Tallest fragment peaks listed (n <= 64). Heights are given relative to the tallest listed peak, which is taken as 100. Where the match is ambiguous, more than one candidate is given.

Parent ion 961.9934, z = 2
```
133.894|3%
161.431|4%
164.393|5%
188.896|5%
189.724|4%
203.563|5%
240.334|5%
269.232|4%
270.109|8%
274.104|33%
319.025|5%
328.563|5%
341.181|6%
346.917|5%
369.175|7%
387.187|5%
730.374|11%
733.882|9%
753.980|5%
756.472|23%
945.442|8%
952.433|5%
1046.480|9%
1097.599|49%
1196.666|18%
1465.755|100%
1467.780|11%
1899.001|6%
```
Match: TGDLAPGDVPEDTRAPAIK
P(correct): 90%
Alternative assignments: none found
Chemical formula: C82H135N23O30
Theoretical neutral mass: 1921.9745 Da
Matched intensity: 67%
Bonds covered: 6 of 18
Measured neutral mass: 1921.972 Da
Peak labels: 756.472 -> y7, 1097.599 -> y10, 1196.666 -> y11, 1465.755 -> y14, 274.104 -> b3, 387.187 -> b4, 369.175 -> b4-H2O, 270.109 -> internal PGD

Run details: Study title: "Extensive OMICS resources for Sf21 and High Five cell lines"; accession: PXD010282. Species in the dataset: Spodoptera frugiperda and Trichoplusia ni. Peptides were generated by digestion with trypsin. Fragments with a clear isotope pattern were recalculated as singly charged ions.